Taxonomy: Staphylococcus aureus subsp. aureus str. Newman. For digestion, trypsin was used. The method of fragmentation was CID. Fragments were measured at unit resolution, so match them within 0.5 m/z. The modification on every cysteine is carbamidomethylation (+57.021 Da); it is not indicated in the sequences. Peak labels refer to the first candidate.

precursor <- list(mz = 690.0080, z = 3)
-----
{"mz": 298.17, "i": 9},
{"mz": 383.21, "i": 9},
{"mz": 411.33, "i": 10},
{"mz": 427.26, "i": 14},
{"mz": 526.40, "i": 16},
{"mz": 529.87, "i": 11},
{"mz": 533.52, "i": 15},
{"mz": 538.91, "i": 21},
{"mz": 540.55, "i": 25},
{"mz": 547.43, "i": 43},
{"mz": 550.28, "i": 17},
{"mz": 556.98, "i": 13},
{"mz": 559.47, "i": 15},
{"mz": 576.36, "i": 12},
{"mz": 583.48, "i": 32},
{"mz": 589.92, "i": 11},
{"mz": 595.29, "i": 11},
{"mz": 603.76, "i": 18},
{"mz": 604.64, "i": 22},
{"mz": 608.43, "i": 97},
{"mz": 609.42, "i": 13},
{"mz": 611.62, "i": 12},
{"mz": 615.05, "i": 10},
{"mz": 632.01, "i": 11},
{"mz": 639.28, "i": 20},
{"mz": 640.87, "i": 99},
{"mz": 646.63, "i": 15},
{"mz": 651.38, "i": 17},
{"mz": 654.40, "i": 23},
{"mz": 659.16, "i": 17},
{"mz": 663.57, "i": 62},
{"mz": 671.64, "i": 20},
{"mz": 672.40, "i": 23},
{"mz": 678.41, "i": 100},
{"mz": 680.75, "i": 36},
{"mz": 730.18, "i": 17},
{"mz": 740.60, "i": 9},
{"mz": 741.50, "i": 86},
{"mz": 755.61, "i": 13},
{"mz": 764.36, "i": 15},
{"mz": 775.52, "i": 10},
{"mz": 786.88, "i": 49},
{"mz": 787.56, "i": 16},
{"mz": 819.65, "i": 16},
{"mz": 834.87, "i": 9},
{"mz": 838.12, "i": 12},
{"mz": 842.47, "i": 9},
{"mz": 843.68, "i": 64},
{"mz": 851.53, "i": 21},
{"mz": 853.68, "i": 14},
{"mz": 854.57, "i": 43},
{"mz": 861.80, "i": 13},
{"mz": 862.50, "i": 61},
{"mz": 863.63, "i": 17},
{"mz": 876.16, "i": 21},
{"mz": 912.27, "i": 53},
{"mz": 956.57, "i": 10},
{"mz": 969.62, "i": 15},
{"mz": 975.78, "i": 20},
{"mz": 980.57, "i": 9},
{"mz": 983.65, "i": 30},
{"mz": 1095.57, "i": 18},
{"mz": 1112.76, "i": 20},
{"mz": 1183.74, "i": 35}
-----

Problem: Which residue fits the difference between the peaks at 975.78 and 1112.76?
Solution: The interval measures 136.98 and matches histidine (H), residue mass 137.06.

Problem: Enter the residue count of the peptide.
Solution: It contains 17 residues.

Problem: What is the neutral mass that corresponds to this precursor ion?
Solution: 2067.002 Da [(m/z − 1.00728) × 3].

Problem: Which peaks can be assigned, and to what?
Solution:
y4	559.47
y6	775.52
y7	862.50
y8	975.78
y9	1112.76
y9^2	556.98
y13^2	786.88
y14^2	843.68
y15^2	912.27
y15^3	608.43
y16^3	646.63
b3	383.21
b8	956.57
b9^2	547.43
b13^2	755.61
b14^2	819.65
b15^2	876.16
y7 13C	863.63

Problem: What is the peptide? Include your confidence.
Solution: MNHLLSMEHLSTDQIYK[Label:13C(6)15N(2)]
Estimated probability: 0.99

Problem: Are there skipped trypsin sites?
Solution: No site was missed.

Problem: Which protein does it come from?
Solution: Aspartate carbamoyltransferase catalytic subunit (pyrB, A6QGA1), residues 1 to 17.

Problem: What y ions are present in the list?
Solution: y4, y6, y7, y8, y9, y13, y14, y15 and y16.